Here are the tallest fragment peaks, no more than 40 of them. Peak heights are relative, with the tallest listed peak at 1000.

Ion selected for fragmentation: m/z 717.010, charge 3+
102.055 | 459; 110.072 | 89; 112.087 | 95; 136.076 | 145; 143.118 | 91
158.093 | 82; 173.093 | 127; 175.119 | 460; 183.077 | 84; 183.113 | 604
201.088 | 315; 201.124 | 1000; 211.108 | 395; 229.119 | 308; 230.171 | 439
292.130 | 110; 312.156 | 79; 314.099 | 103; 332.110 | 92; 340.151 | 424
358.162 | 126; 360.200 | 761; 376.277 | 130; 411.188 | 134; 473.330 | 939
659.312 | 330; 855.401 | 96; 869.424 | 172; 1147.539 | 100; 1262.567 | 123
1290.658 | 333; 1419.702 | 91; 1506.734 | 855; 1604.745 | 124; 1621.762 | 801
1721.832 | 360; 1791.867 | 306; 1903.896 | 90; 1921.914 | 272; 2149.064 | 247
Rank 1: EVEAVDSEYQLARPSDANR - 99%
Elemental formula: C89H141N27O35; Theoretical neutral mass: 2148.0083 Da; Share of listed intensity explained: 70%; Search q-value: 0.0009; Organism: Homo sapiens; Residues whose order the peaks leave open: E1-V2, A4-V5, Y9-R13, P14-D16, A17-N18
Assignments: {"a1": 102.055, "imm R-NH3": 112.087, "imm Y": 136.076, "y1-NH3": 158.093, "int EA-CO": 173.093, "y1": 175.119, "int EA-H2O": 183.077, "int EA": 201.088, "a2": 201.124, "b2-H2O": 211.108, "b2": 229.119, "int YQ": 292.130, "int DSE-H2O": 314.099, "int DSE": 332.110, "b3-H2O": 340.151, "b3": 358.162, "y3": 360.200, "b4-H2O": 411.188, "y6": 659.312, "y8-NH3": 869.424, "y11": 1290.658, "y12": 1419.702, "y13": 1506.734, "y14-NH3": 1604.745, "y14": 1621.762, "y16": 1791.867, "y17-NH3": 1903.896}

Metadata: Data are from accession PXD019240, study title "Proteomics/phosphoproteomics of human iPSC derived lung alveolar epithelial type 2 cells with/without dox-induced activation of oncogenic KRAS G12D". In terms of species, the sample is from Homo sapiens. Conditions of this sample: strain: iPSC line with NKX2-1 GFP and SFTPC tdTomato reporters; material: iPSC-derived alveolar epithelial type 2 cells; genotype: doxycycline-inducible KRAS G12D in AAVS1; extract: whole proteome; tmt mix: doxycycline vs vehicle. For digestion, trypsin was used. The measurements were made on Q Exactive HF-X. Fragment m/z values are singly charged equivalents where a charge could be assigned, and as recorded otherwise.